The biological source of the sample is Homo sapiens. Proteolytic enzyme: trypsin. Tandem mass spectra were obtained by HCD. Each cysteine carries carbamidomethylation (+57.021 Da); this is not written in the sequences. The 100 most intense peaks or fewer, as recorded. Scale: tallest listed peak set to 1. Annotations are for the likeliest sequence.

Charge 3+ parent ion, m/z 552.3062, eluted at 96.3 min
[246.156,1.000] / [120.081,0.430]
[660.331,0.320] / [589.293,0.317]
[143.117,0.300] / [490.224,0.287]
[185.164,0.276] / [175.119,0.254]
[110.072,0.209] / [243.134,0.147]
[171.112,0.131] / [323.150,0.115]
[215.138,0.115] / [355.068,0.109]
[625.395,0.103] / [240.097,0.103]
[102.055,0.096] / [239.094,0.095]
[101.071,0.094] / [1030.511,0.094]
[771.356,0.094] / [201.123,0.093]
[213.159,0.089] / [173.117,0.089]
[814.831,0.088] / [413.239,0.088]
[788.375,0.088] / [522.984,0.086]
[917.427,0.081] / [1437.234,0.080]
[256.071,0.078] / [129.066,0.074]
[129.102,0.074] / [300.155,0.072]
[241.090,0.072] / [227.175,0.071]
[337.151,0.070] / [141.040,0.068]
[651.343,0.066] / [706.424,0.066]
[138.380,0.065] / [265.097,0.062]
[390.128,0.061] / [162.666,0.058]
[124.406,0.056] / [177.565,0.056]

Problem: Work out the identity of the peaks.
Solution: 175.119 y1 +R, 246.156 y2 +A, 490.224 y4 +ED, 589.293 y5 +V, 660.331 y6 +A, 917.427 y8 +EQ, 1030.511 y9 +L, 213.159 b2 +VL, 625.395 b6, 771.356 y7-NH3, 185.164 a2, 143.117 internal-LG-CO, 171.112 internal-LG, 215.138 internal-IE-CO, 227.175 internal-LL, 243.134 internal-IE, 300.155 internal-GIE, 413.239 internal-LGIE, 101.071 immonium Q, 102.055 immonium E

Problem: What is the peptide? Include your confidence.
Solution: VLGIELLEQAVEDAR
Probability: 0.99
Runners-up: none found